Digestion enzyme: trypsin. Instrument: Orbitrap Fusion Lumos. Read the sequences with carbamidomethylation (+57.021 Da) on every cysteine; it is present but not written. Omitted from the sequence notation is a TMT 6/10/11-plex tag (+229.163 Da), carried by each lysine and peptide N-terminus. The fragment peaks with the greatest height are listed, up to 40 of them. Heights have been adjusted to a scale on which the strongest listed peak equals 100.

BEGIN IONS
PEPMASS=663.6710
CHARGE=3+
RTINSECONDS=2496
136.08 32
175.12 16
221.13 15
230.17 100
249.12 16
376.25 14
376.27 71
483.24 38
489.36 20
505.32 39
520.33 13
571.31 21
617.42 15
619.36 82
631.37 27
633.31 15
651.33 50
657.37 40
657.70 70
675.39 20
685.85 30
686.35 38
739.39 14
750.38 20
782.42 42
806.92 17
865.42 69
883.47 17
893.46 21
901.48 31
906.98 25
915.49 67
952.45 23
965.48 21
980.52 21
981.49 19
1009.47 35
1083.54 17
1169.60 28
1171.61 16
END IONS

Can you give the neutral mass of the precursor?
Result 1987.991 Da; calc: (m/z − 1.00728) × 3.

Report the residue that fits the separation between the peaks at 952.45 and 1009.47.
The residue matching the gap of 57.02 is glycine (G), residue mass 57.02.

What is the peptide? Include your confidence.
GYGGSVDSGPTYNEK
Confidence in the match: secure, 99%

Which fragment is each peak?
230.17 -> tag ion | 619.36 -> y3 | 376.27 -> y1 | 865.42 -> b7 | 651.33 -> b5 | 782.42 -> y4 | 505.32 -> y2 | 1009.47 -> b9 | 136.08 -> imm. Y | 952.45 -> b8 | 980.52 -> y6 | 981.49 -> a9 | 883.47 -> y5 | 633.31 -> b5-H2O

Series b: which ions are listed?
b5, b7, b8 and b9.

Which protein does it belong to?
ADAM metallopeptidase domain 9 (ADAM9, A0ABI7ZAD1), residues 677 to 691.

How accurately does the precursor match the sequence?
Error in ppm: +0.9 (calculated m/z 663.6704).